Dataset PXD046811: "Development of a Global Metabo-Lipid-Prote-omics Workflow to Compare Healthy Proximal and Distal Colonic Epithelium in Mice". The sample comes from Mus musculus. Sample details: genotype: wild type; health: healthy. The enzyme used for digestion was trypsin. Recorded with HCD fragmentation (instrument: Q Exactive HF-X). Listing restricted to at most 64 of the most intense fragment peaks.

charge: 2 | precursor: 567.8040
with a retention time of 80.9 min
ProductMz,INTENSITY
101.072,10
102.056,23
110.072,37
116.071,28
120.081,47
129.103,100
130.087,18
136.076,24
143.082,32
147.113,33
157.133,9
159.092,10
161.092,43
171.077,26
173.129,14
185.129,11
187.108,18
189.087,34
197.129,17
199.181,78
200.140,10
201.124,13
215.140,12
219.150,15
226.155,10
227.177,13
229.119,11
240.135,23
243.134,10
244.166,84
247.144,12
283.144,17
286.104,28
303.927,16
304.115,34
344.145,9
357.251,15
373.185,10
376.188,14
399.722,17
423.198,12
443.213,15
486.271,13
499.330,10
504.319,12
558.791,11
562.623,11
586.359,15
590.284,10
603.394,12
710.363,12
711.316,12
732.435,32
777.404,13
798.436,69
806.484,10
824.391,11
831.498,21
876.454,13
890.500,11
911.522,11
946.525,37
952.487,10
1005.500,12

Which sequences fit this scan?
STDVEVFLPK
Confidence: 99%

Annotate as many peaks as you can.
102.056 is imm(E), 120.081 is imm(F), 129.103 is y1-H2O, 130.087 is y1-NH3, 147.113 is y1, 161.092 is a2, 171.077 is b2-H2O, 189.087 is b2, 226.155 is y2-H2O, 244.166 is y2, 286.104 is b3-H2O, 304.115 is b3, 344.145 is int DVE, 357.251 is y3, 376.188 is int EVF, 443.213 is int DVEV, 504.319 is y4, 586.359 is y5-NH3, 603.394 is y5, 732.435 is y6, 831.498 is y7, 946.525 is y8